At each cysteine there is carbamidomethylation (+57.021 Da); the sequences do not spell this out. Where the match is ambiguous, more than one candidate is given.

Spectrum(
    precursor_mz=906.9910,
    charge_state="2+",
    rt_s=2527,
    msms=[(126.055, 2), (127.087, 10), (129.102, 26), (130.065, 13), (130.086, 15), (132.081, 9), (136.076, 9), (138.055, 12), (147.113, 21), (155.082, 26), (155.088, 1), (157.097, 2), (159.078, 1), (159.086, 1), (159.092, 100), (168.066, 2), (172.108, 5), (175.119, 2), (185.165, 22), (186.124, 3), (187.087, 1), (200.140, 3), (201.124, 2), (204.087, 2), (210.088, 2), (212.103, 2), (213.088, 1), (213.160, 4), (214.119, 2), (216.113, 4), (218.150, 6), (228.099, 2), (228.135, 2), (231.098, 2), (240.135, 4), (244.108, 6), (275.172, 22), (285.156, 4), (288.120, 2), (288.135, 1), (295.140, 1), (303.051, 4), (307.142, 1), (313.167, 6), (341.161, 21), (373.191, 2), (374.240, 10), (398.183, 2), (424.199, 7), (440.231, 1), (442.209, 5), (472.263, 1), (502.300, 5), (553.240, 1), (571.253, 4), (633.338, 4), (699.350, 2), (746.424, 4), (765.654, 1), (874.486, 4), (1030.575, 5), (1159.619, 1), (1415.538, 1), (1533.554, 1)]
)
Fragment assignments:
* 147.113 = y1+
* 218.150 = y2+
* 275.172 = y3+
* 374.240 = y4+
* 502.300 = y5+
* 633.338 = y6+
* 746.424 = y7+
* 874.486 = y8+
* 1030.575 = y10+
* 1159.619 = y11+
* 213.160 = b2+
* 129.102 = y1-H2O+
* 130.086 = y1-NH3+
* 200.140 = y2-H2O+
* 201.124 = y2-NH3+
* 185.165 = a2+
* 127.087 = int. PG-CO
* 155.082 = int. PG
* 157.097 = int. GV
* 213.088 = int. TE-H2O
* 216.113 = int. GW-CO
* 228.135 = int. VQ
* 231.098 = int. TE
* 244.108 = int. GW
* 285.156 = int. GVQ
* 288.120 = int. TEG
* 288.135 = int. WT
* 341.161 = int. PGW
* 373.191 = int. QLM
* 442.209 = int. PGWT
* 472.263 = int. VQLM
* 571.253 = int. PGWTE
* 159.092 = immonium W
Leading candidate: VIPGWTEGVQLMQVGAK (confident)
Modified residues: none | Molecular formula: C82H133N21O23S | Calculated monoisotopic mass: 1811.9604 Da | Cleavages seen: 11 of 16 | Precursor neutral mass: 1811.967 Da

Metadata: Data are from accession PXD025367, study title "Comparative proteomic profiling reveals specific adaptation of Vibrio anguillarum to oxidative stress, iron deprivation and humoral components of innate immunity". Sample origin: Vibrio anguillarum. Peptides were generated by digestion with trypsin. Spectra were acquired by HCD fragmentation; the instrument was Q Exactive.